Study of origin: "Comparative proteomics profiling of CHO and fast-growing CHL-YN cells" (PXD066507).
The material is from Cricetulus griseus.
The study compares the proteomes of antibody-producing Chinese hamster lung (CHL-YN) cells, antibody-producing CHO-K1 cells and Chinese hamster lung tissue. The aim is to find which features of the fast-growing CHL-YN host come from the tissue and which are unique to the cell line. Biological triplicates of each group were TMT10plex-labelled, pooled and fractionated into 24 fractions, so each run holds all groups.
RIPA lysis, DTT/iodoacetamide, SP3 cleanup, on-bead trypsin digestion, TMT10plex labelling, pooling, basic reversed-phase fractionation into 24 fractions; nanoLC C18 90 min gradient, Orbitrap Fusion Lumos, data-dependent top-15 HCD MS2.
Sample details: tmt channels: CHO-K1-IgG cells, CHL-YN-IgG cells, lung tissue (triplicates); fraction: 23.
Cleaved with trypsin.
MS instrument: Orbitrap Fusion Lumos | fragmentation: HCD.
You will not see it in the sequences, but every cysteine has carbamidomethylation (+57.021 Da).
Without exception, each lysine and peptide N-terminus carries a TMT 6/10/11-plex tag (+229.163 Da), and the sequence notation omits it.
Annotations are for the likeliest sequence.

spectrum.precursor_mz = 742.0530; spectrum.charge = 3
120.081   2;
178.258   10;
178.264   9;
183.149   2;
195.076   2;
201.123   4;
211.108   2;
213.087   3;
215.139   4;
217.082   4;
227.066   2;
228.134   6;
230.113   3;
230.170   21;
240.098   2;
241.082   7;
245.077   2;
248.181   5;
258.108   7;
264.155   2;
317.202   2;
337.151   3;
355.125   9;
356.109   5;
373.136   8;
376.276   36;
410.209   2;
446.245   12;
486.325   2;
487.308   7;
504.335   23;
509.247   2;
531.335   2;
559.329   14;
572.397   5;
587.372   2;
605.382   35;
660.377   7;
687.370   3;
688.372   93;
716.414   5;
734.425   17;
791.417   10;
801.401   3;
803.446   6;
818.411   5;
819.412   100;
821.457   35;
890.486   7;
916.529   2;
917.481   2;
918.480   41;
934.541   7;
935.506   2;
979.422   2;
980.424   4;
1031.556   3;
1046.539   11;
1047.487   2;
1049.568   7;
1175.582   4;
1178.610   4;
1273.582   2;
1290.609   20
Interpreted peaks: 201.123 = int. LS | 217.082 = int. SE | 227.066 = int. ED-H2O | 228.134 = int. VQ | 230.113 = int. TQ | 230.170 = cleaved tag | 240.098 = int. QE-H2O | 245.077 = int. ED | 258.108 = int. QE | 317.202 = b1 | 355.125 = int. QED-H2O | 373.136 = int. QED | 376.276 = y1 | 446.245 = b2 | 486.325 = y2-H2O | 487.308 = y2-NH3 | 504.335 = y2 | 531.335 = a3 | 559.329 = b3 | 587.372 = y3-H2O | 605.382 = y3 | 660.377 = a4 | 688.372 = b4 | 716.414 = y4-H2O | 734.425 = y4 | 791.417 = a5 | 801.401 = b5-H2O | 803.446 = y5-H2O | 819.412 = b5 | 821.457 = y5 | 890.486 = a6 | 916.529 = y6-H2O | 918.480 = b6 | 934.541 = y6 | 1031.556 = y7-H2O | 1046.539 = b7 | 1049.568 = y7 | 1175.582 = b8 | 1178.610 = y8 | 1273.582 = b9-NH3 | 1290.609 = b9
Best candidate: SELEMVQEDLSETQK (confidence 99%)
Modified residues: only the fixed ones
Molecular formula: C88[13C]8H160N20[15N]2O35S
Theoretical neutral mass: 2223.1346 Da
Share of listed intensity explained: 87%
Order not shown by the fragments: none